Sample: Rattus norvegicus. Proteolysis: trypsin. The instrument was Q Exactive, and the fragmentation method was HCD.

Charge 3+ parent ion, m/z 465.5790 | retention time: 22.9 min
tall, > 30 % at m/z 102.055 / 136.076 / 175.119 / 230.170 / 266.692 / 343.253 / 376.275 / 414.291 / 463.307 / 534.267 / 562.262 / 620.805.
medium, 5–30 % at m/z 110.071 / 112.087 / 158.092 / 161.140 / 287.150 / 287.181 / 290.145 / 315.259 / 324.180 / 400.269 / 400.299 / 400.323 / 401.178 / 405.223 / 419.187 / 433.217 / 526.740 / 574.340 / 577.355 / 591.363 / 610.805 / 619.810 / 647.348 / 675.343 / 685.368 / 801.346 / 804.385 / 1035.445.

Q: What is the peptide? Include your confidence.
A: [TMT6plex]-LAYNEREDR (0.99)

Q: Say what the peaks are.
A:
* 175.119 = y1 +R
* 290.145 = y2 +D
* 419.187 = y3 +E
* 526.740 = y8++
* 343.253 = b1 +[TMT6plex]-L
* 414.291 = b2 +A
* 577.355 = b3 +Y
* 610.805 = b8++
* 158.092 = y1-NH3
* 401.178 = y3-H2O
* 801.346 = y6-NH3
* 1035.445 = y8-NH3
* 315.259 = a1
* 102.055 = E immonium
* 112.087 = R-NH3 immonium
* 136.076 = Y immonium
* 230.170 = tag ion